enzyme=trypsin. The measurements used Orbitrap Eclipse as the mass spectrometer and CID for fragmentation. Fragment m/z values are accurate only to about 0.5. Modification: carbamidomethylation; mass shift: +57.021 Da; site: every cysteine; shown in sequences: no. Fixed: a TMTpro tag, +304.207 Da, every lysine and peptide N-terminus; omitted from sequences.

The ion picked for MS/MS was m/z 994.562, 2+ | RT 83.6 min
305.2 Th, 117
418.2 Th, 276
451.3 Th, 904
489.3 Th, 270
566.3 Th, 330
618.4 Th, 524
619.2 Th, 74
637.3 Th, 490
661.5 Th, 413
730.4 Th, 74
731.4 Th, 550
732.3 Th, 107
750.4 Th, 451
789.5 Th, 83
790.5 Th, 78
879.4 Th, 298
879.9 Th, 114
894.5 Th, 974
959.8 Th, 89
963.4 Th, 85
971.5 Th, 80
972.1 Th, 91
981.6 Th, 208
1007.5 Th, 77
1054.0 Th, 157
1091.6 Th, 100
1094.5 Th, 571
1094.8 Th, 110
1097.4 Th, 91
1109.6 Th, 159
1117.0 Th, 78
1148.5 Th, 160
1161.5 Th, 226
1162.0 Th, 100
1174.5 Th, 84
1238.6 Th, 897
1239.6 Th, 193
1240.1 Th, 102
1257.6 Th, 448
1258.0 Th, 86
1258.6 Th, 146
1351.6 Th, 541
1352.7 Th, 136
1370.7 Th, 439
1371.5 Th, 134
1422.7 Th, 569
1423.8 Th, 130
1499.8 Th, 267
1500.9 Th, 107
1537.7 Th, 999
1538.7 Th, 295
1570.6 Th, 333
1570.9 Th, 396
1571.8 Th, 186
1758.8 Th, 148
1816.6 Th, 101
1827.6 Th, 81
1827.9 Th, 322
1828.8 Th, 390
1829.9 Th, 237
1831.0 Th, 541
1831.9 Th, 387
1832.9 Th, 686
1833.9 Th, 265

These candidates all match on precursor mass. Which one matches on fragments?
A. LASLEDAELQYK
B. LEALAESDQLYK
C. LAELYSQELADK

C
Matches (b and y ions) = 7 for A, 8 for B and 22 for C.

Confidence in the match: 99%
Annotation: 451.3: y1, 566.3: y2, 637.3: y3, 750.4: y4, 879.4: y5, 1007.5: y6, 1094.5: y7, 1257.6: y8, 1370.7: y9, 1499.8: y10, 1570.9: y11, 418.2: b1, 489.3: b2, 618.4: b3, 731.4: b4, 894.5: b5, 981.6: b6, 1109.6: b7, 1238.6: b8, 1351.6: b9, 1422.7: b10, 1537.7: b11, 963.4: b6-H2O, 1091.6: b7-H2O, 732.3: b4 iso1, 1371.5: y9 iso1, 1423.8: b10 iso1, 1500.9: y10 iso1, 1538.7: b11 iso1, 1571.8: y11 iso1